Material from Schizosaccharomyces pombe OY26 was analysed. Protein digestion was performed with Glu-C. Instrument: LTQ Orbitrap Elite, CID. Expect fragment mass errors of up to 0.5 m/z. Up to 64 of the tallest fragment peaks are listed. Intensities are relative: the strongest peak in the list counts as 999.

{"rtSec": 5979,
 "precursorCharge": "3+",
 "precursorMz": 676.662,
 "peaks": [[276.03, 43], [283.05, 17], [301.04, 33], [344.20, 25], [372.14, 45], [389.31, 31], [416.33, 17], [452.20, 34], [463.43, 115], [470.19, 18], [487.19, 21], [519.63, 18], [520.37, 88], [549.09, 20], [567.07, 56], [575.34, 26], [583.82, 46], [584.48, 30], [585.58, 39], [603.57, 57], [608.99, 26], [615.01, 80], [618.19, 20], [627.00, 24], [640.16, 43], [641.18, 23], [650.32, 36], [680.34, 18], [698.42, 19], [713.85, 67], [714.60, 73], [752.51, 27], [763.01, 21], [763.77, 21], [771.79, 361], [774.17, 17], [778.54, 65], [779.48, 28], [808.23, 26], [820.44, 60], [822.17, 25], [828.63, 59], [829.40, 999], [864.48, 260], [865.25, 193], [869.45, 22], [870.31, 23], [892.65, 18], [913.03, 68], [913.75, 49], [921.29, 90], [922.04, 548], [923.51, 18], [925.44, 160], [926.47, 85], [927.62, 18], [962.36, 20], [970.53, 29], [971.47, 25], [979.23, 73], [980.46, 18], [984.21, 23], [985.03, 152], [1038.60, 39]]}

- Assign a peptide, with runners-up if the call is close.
  ADNADDLFQIPKNFYKE
Probability correct: 0.99

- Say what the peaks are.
  829.40 y13^2+, 771.79 y12^2+, 864.48 y14^2+, 925.44 y7, 463.43 y7^2+, 921.29 y15^2+, 926.47 y7 isotope, 583.82 y9^2+, 372.14 b4, 276.03 y2, 1038.60 y8, 301.04 b3, 487.19 b5

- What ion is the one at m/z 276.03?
  At m/z 276.03: y2, corresponding to the last 2 residues (KE), charge 1+.